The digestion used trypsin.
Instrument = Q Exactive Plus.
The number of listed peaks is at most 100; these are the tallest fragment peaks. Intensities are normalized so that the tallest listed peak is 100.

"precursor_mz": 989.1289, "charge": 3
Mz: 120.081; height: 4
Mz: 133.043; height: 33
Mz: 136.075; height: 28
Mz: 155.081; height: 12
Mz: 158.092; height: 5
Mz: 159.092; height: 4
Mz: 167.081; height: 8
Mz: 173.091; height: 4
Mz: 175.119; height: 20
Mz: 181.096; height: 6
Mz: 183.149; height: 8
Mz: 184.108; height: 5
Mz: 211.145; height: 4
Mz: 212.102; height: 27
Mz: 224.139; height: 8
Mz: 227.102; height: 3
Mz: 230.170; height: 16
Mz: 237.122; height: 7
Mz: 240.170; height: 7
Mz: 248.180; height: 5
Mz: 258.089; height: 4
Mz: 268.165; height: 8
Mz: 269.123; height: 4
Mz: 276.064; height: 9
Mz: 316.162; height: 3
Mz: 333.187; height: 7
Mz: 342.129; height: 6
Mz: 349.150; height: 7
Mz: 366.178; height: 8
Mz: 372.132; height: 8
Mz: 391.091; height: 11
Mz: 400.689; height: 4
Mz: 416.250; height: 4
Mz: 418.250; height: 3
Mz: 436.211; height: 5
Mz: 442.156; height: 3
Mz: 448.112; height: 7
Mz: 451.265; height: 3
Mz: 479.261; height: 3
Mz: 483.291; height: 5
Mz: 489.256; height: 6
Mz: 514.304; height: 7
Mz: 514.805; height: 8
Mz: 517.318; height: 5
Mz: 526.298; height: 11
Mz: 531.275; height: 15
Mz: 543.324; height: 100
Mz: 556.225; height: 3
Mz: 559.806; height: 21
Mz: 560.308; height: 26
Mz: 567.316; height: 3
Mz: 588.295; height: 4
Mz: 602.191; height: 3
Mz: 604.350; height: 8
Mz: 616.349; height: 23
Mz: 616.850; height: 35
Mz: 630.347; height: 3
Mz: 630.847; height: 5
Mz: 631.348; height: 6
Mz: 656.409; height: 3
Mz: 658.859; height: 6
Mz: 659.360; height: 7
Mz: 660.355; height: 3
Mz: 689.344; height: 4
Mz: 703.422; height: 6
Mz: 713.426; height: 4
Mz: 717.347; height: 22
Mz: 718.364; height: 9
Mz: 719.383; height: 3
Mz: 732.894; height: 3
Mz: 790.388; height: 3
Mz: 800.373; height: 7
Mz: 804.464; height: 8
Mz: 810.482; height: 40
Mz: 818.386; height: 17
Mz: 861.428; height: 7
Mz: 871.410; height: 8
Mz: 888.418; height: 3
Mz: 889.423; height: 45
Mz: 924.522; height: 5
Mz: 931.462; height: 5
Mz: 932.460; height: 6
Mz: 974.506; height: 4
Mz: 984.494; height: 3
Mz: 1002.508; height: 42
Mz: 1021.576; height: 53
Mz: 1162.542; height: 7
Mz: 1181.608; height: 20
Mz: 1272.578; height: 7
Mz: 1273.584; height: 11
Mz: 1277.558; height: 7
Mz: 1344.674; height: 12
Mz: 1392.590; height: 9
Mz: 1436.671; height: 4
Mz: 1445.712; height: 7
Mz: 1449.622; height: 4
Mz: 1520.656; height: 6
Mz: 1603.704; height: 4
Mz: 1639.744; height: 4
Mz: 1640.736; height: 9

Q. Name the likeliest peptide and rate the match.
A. [TMT6plex]-WDGETAIC[Carbamidomethyl]DDGATYC[Carbamidomethyl]PNPGIPLGTR
Probability correct: 0.99
Next best: nothing close

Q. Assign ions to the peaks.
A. imm C(cam) (133.043); imm Y (136.075); int(PG) (155.081); y1-NH3 (158.092); imm W (159.092); int(TA) (173.091); y1 (175.119); int(IP-CO) (183.149); int(PN-CO) (184.108); int(IP) (211.145); int(PN) (212.102); whole tag (230.170); int(C[Carbamidomethyl]P) (258.089); int(PGI) (268.165); int(NPG) (269.123); int(C[Carbamidomethyl]D) (276.064); y3-NH3 (316.162); y3 (333.187); int(PNPG) (366.178); int(C[Carbamidomethyl]PN) (372.132); int(C[Carbamidomethyl]DD) (391.091); b1 (416.250); int(C[Carbamidomethyl]DDG) (448.112); int(PNPGI) (479.261); y5-NH3 (526.298); b2 (531.275); y5 (543.324); a3 (560.308); b3 (588.295); y6 (656.409); a4 (689.344); y7 (713.426); b4 (717.347); a5 (790.388); b5-H2O (800.373); y8 (810.482); b5 (818.386); a6 (861.428); b6-H2O (871.410); b6 (889.423); y9 (924.522); b7-H2O (984.494); b7 (1002.508); y10 (1021.576); b8 (1162.542); y11 (1181.608); b9 (1277.558); y12 (1344.674); b10 (1392.590); y13 (1445.712); b11 (1449.622); b12 (1520.656); b13-H2O (1603.704)

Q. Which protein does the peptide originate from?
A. Complement factor B (CFB, P81187), residues 151 to 175.

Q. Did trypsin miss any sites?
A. The peptide contains none.

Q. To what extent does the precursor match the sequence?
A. The calculated value is m/z 989.1268, and the resulting error is +2.1 ppm.